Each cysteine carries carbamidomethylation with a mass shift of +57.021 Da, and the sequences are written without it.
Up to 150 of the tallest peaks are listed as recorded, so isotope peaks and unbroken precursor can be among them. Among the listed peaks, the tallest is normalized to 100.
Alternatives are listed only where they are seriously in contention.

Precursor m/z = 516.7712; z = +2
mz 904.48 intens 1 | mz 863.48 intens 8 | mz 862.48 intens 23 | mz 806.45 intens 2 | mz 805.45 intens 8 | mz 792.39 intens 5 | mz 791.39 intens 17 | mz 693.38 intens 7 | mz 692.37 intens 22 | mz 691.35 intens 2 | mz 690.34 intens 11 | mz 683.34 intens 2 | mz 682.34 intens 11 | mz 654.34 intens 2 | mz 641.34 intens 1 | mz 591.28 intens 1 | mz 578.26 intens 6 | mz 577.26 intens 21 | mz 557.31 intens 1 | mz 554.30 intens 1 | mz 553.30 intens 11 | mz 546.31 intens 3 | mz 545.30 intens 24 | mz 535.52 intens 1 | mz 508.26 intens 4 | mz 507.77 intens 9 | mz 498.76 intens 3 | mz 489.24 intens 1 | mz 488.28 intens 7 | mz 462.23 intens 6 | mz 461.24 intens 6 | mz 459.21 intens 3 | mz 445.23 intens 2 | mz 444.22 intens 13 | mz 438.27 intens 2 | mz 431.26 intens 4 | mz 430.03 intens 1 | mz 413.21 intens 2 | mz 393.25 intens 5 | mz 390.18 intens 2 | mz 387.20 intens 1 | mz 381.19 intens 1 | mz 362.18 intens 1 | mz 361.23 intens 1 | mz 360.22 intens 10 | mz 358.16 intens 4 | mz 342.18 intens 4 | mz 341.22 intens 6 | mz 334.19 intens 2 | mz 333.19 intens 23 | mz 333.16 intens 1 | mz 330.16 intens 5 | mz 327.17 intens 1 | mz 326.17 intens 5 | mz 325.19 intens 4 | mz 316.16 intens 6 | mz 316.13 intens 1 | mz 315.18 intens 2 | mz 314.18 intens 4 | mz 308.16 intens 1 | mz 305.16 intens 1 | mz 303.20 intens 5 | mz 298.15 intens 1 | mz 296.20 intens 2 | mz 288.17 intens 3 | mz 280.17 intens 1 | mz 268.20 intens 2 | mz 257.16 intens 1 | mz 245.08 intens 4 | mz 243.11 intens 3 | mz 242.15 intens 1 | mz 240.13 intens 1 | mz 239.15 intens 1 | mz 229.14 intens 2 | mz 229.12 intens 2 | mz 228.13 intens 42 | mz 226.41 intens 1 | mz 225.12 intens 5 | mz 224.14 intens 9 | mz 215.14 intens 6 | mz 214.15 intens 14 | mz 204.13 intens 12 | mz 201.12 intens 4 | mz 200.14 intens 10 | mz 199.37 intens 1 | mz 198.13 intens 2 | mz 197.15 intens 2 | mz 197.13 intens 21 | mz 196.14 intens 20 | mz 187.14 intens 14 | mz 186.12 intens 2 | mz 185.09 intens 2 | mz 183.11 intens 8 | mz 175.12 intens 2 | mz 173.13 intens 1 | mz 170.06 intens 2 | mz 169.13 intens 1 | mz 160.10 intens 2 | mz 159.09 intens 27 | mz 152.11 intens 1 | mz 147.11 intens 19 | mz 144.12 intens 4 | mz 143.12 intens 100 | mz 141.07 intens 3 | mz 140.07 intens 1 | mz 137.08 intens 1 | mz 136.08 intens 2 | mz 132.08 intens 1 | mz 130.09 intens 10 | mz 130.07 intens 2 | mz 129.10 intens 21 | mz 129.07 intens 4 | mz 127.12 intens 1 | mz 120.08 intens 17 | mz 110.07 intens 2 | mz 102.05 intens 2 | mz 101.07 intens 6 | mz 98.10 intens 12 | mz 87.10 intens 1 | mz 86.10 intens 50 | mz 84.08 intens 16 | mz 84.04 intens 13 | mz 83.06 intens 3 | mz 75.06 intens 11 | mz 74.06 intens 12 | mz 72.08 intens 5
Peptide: QLTLDEWK
Confidence in the match: 99%
Modifications: none
Calculated mass: 1031.5288 Da
Error: -0.9 ppm
Share of listed intensity explained: 43%
Backbone bonds with an ion: 7 of 7
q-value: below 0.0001
Protein match: SERBP1 (MEDL_24695, A0A8S3RNN3)
Residues: 249-256
Species: Mytilus edulis
Precursor neutral mass: 1031.528 Da
Order not fixed by the main ion series: none
Peak assignments: 147.11 y_1, 333.19 y_2, 462.23 y_3, 577.26 y_4, 690.34 y_5, 791.39 y_6, 904.48 y_7, 242.15 b_2, 129.10 y_1-18, 130.09 y_1-17, 315.18 y_2-18, 316.16 y_2-17, 444.22 y_3-18, 387.20 y_6-18^2+, 224.14 b_2-18, 225.12 b_2-17, 325.19 b_3-18, 326.17 b_3-17, 438.27 b_4-18, 553.30 b_5-18, 682.34 b_6-18, 101.07 a_1, 214.15 a_2, 507.77 p-18^2+, 330.16 internal-TLD, 358.16 internal-LDE, 459.21 internal-TLDE, 74.06 T immonium, 84.04 E-18 immonium, 84.08 K-17 immonium, 86.10 L/I immonium, 102.05 E immonium, 159.09 W immonium, 87.10 L/I immonium M+1, 160.10 W immonium M+1, 327.17 b_3-17 M+1, 334.19 y_2 M+1, 445.23 y_3-18 M+1, 508.26 p-18^2+ M+1, 554.30 b_5-18 M+1, 578.26 y_4 M+1, 683.34 b_6-18 M+1, 691.35 y_5 M+1, 792.39 y_6 M+1

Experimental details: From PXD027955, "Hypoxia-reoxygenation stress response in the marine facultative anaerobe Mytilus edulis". Derived from Mytilus edulis. Digestive gland mitochondria; Pro-Q Diamond phosphoprotein enrichment; short SDS-PAGE, in-gel reduction, alkylation, trypsin digestion, StageTip cleanup; nano-LC reversed phase ESI-MS/MS on Q Exactive Plus, label-free. The sample: material: digestive gland mitochondria; extract: phosphoprotein enrichment; treatment: hypoxia-reoxygenation (10 min anoxia, 15 min reoxygenation). Enzymatic digestion was performed using trypsin.